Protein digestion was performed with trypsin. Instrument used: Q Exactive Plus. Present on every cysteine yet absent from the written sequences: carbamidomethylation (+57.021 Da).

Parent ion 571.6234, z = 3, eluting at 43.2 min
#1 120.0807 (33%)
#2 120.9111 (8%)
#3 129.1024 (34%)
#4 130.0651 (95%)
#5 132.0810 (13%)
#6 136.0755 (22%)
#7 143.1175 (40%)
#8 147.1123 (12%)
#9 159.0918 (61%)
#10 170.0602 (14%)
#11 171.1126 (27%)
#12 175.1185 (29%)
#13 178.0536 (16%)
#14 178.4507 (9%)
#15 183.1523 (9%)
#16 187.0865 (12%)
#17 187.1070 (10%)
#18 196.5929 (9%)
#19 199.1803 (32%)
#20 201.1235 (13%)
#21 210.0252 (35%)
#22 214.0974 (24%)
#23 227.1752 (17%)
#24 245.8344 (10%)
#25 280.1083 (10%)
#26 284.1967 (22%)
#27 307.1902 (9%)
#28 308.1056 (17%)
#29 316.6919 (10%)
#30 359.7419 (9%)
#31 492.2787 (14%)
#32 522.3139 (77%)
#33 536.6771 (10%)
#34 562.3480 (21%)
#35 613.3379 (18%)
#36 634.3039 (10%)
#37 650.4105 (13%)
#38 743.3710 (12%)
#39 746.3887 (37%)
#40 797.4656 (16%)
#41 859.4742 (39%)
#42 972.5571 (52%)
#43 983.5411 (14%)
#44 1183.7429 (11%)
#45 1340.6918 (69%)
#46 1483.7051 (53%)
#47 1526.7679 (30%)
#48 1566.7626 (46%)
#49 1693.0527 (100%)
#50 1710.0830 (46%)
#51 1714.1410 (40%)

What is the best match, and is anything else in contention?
{"WWDLEGEFKPLHR": 0.99}

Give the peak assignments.
522.3139 y4+; 1340.6918 y11+; 159.0918 immonium W; 120.0807 immonium F; 1526.7679 y12+; 175.1185 y1+; 613.3379 y10++; 492.2787 y8++; 983.5411 y8+; 650.4105 y5+

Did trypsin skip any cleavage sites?
Missed sites: 0.

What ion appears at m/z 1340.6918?
m/z 1340.6918: y11+, the last 11 residues (DLEGEFKPLHR), charge 1+.

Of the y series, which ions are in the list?
y1, y4, y5, y8, y10, y11 and y12.